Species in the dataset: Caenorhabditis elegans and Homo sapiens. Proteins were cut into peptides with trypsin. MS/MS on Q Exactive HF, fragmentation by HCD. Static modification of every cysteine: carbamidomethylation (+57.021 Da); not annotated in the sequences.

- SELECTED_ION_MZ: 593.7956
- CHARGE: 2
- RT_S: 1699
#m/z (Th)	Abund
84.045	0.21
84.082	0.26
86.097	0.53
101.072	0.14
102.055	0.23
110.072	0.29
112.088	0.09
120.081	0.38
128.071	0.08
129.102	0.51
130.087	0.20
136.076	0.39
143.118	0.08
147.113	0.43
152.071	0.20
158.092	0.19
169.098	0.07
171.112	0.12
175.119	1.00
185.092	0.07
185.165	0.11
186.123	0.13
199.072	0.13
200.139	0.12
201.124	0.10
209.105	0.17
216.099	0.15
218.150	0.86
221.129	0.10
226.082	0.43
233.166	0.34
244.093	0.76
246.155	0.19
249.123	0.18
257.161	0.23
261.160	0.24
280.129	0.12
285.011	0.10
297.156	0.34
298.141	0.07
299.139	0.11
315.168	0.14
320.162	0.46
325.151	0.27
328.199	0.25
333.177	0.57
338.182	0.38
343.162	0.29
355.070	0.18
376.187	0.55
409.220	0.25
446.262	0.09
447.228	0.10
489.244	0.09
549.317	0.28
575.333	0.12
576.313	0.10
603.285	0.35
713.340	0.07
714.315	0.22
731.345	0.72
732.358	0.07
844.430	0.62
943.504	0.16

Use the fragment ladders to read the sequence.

The precursor, m/z 593.7956 with charge state 2+, has neutral mass 1185.577 Da.

Series: y; read from: C-terminus; start: water plus a proton (19.018):
y1 175.119: +156.101 = R
y2 246.155: +71.036 = A
y4 489.244: +243.089 = maybe D + Q, or E + N, or G + W; order not shown
y5 603.285: +114.041 = N
y6 731.345: +128.060 = Q
y7 844.430: +113.085 = L/I
y8 943.504: +99.074 = V
Step from the last y ion to MH+: 243.08 = maybe D + Q, or E + N; order not shown

From the N-terminus, the b series, with one proton (1.007) as its origin:
b2 244.093: +243.086 = maybe D + Q, or E + N, or G + W; order not shown
b3 343.162: +99.069 = V

These singly charged ions give only part of the sequence: <243.086>VLQN<243.089>AR. Leu and Ile weigh the same, so both are written L.

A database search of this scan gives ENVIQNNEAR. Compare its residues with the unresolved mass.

243.086 Da is EN, whose residues add up to 243.086.
243.089 Da is NE, whose residues add up to 243.086.
The peptide's calculated mass is 1185.574 Da.

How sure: firm
Marked peaks: y1 175.12, y2 246.16, y4 489.24, y5 603.29, y6 731.35, y7 844.43, y8 943.50, b2 244.09, b3 343.16, y1-NH3 158.09, y6-H2O 713.34, y6-NH3 714.32, b2-H2O 226.08, b3-H2O 325.15, a1 102.06, a2 216.10, a3 315.17, immonium E-H2O 84.05, immonium L/I 86.10, immonium Q 101.07, immonium R-NH3 112.09